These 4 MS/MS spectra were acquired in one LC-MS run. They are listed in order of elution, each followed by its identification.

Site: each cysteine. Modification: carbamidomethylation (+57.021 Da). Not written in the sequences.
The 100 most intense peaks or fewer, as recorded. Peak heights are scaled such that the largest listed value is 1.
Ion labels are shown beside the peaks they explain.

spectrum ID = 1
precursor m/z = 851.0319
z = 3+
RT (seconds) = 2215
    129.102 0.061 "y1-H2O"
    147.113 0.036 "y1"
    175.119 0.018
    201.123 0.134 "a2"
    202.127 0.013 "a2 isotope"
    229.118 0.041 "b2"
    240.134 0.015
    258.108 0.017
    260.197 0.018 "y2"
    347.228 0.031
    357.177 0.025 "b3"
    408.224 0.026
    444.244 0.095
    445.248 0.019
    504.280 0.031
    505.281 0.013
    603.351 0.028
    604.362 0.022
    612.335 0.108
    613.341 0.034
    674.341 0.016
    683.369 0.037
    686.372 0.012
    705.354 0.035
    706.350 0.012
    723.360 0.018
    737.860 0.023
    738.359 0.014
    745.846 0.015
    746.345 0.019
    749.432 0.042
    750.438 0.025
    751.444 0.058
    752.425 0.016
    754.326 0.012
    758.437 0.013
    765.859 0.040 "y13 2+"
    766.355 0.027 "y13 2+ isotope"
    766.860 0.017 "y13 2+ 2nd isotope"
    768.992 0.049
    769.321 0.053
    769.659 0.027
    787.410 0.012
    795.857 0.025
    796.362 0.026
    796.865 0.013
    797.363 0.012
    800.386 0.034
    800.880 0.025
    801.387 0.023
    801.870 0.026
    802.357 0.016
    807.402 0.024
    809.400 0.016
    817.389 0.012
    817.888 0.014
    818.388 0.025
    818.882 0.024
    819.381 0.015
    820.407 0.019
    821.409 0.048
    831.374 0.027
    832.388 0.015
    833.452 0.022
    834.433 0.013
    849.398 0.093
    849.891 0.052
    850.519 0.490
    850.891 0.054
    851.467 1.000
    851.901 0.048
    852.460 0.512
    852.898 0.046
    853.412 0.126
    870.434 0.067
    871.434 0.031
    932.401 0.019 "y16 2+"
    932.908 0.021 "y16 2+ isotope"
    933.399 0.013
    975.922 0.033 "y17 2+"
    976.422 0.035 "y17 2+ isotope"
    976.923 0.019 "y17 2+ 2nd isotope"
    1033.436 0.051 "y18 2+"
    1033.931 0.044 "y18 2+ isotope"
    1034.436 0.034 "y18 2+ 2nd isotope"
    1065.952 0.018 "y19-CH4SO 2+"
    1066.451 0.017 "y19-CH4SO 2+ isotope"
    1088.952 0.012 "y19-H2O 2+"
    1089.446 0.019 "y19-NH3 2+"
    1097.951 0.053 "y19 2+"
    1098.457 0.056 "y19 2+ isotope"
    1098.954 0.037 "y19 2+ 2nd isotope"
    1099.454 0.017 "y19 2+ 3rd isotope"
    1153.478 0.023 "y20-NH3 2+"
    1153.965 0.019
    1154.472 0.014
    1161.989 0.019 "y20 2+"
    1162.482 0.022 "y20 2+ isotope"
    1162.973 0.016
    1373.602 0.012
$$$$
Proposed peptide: DIQEDSGM(ox)EPRNEEEGNSEEIK (confidence 0.99)

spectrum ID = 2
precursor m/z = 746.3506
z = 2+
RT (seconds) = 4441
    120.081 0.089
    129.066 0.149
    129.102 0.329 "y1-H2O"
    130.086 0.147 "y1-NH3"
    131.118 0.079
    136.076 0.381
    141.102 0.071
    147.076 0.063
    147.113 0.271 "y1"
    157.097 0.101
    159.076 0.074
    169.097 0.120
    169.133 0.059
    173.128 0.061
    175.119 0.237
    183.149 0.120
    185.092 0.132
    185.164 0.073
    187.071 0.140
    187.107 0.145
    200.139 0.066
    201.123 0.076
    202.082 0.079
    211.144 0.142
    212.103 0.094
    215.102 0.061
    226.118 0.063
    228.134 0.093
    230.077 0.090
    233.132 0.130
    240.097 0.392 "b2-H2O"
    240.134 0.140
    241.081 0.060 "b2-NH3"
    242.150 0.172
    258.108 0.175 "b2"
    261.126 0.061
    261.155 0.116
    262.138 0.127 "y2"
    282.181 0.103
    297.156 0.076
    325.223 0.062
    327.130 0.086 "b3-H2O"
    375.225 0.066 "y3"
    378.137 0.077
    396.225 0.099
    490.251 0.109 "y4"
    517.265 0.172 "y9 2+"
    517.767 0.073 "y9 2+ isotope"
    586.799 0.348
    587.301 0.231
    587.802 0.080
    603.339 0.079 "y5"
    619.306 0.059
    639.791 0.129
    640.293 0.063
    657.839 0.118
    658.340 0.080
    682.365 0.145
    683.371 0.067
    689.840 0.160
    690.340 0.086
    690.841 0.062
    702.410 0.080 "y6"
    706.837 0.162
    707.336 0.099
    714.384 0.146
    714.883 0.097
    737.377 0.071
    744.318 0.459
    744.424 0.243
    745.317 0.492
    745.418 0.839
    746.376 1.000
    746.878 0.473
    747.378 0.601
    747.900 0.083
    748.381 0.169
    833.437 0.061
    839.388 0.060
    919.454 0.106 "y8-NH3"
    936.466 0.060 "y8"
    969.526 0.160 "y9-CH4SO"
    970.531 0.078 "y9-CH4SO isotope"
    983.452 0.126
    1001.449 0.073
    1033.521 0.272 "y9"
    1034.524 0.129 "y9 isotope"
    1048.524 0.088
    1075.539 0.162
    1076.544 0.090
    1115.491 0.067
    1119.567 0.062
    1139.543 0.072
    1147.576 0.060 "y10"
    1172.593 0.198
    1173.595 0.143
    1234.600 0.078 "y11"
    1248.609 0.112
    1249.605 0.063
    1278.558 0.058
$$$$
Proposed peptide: EQSNPSM(ox)VLDIDK (confidence 0.99)

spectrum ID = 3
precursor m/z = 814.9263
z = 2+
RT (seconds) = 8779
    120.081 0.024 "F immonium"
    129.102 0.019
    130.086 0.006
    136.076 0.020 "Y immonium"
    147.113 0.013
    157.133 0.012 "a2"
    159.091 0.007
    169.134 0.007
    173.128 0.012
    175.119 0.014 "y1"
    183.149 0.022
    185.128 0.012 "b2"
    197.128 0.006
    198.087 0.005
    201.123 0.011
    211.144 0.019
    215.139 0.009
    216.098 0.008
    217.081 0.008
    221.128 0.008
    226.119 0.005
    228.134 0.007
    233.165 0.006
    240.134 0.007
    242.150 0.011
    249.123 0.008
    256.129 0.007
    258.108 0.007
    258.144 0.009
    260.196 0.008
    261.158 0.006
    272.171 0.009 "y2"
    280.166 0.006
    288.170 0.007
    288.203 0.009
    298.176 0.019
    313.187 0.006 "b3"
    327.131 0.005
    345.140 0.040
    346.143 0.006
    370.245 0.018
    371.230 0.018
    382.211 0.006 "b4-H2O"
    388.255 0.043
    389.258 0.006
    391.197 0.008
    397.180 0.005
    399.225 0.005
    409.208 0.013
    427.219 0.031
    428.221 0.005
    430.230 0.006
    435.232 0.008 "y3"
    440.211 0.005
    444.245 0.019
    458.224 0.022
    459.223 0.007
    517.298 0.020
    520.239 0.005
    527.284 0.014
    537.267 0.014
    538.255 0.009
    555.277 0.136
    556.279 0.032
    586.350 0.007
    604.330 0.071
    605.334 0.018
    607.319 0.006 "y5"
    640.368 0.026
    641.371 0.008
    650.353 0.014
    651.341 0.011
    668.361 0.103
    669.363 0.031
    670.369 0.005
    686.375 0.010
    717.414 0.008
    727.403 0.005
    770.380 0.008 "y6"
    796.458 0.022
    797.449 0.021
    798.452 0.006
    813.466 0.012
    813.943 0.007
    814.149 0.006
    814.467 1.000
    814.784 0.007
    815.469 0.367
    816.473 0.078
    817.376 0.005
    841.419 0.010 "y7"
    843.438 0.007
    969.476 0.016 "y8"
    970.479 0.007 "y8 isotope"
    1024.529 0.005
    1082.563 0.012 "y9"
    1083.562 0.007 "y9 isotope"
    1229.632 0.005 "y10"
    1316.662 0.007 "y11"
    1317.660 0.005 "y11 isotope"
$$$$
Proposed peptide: ALQSFIQAYATYPR (confidence 0.90)

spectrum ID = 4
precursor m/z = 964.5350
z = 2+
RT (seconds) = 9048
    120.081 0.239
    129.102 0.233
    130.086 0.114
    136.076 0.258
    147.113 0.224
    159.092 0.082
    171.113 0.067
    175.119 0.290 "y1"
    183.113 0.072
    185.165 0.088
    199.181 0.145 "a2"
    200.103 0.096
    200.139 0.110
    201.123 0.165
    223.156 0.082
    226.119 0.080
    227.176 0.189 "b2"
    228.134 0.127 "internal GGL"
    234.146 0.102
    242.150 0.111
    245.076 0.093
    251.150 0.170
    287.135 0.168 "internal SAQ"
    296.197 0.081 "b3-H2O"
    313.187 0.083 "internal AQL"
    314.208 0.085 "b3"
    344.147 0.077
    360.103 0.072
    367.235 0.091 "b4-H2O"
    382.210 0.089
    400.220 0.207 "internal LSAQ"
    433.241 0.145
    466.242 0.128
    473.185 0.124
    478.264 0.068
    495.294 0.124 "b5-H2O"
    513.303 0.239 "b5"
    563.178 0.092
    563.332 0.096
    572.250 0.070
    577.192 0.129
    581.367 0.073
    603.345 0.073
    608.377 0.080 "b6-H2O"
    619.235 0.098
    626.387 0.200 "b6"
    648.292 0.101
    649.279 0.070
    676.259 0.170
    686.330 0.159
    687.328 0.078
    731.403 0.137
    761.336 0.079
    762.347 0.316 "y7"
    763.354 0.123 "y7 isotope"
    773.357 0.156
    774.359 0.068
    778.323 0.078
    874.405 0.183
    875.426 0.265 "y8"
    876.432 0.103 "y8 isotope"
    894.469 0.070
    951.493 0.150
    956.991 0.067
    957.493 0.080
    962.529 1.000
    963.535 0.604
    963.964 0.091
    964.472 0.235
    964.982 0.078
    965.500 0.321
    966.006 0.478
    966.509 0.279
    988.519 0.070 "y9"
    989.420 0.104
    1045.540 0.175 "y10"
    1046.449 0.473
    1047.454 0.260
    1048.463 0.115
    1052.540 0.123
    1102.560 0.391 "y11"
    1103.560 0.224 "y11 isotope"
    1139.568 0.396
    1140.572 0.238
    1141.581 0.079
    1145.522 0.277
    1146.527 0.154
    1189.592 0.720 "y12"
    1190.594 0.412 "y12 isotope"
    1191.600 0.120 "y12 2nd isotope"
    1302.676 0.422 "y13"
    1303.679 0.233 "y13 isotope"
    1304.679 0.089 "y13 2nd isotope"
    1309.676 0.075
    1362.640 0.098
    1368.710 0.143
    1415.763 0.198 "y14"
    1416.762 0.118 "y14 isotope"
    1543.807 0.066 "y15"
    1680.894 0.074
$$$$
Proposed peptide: LLSAQLLSGGLINSNSGQR (confidence 0.99)

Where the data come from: The sample material stems from Homo sapiens. The study asks how cancer cells acquire resistance to PROTAC protein degraders. Total proteomes of degrader-resistant cancer cell lines, such as MZ1-resistant SUM159 cells, were compared with parental cells to identify resistance mechanisms, which pointed to the drug efflux pump MDR1. Sample details: strain: SUM159; material: cancer cells; resistance: MZ1-resistant; extract: total proteome. Proteolysis: trypsin. These are HCD spectra.